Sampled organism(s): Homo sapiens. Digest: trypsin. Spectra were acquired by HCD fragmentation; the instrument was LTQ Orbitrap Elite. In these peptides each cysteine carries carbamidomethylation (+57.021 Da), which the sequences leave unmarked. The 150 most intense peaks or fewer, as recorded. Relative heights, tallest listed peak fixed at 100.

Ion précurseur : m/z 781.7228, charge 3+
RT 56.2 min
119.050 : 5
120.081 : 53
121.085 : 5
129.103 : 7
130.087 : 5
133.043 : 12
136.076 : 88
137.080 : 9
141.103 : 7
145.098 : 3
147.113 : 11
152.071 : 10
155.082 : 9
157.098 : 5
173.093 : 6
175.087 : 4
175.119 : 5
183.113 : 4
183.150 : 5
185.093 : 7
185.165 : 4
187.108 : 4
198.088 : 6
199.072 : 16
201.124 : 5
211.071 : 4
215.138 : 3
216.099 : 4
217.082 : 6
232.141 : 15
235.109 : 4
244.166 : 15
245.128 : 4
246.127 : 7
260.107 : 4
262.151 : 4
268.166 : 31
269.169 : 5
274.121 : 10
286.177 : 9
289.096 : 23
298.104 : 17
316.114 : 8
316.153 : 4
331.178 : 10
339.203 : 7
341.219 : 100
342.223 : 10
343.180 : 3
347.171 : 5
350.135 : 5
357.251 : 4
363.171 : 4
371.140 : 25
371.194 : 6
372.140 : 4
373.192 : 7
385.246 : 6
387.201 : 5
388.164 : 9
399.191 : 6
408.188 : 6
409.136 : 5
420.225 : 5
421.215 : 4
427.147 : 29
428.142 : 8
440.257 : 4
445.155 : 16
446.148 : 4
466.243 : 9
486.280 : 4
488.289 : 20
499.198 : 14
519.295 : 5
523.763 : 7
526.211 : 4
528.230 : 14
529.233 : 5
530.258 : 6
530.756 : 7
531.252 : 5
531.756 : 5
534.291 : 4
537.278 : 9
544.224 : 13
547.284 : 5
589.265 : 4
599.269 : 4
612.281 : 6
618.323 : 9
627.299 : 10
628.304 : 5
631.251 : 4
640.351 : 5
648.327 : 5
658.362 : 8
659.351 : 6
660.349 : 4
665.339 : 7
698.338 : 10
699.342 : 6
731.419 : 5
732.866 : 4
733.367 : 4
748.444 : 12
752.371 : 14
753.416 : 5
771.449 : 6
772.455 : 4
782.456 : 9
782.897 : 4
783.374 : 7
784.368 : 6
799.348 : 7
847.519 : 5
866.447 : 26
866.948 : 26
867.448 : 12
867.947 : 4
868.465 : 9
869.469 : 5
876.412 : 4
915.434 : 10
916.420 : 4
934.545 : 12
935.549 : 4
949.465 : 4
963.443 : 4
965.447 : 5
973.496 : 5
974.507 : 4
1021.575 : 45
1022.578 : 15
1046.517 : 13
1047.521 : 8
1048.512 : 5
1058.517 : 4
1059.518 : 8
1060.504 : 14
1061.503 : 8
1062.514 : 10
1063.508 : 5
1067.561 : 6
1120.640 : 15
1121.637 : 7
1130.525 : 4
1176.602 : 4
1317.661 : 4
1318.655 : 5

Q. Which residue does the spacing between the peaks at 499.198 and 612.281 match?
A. Here the gap is 113.083, a match for leucine or isoleucine (L/I) with its residue mass of 113.084.

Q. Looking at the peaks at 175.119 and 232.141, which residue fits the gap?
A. Observed difference: 57.022. Matching residue: glycine (G). Residue mass: 57.021.

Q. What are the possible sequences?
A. (-17.03)-QVCQLPGLFSYAQHIASIDGR
Posterior probability: 99%

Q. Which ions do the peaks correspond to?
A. 175.12 [y(1)], 232.14 [y(2)], 347.17 [y(3)], 547.28 [y(5)], 618.32 [y(6)], 868.47 [y(8)], 1067.56 [y(10)], 1317.66 [y(12)], 732.87 [y(13)^2], 866.45 [y(16)^2], 371.14 [b(3)], 499.20 [b(4)], 612.28 [b(5)], 530.26 [y(5)-NH3], 1058.52 [y(19)-NH3^2], 183.11 [a(2)], 268.17 [internal LPG], 316.15 [internal SID], 339.20 [internal QLP], 385.25 [internal IASI], 388.16 [internal VCQ], 120.08 [Imm-F], 133.04 [Imm-C(cam)], 136.08 [Imm-Y], 121.09 [Imm-F M+1], 137.08 [Imm-Y M+1], 269.17 [internal LPG M+1], 372.14 [b(3) M+1], 733.37 [y(13)^2 M+1], 866.95 [y(16)^2 M+1], 867.45 [y(16)^2 M+2], 867.95 [y(16)^2 M+3], 869.47 [y(8) M+1], 1318.66 [y(12) M+1]

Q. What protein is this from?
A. Mitochondrial carrier homolog 2 (MTCH2, Q9Y6C9), residues 47 to 67.

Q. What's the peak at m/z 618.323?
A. Peak at m/z 618.323, assigned y(6): the last 6 residues (ASIDGR), charge 1+.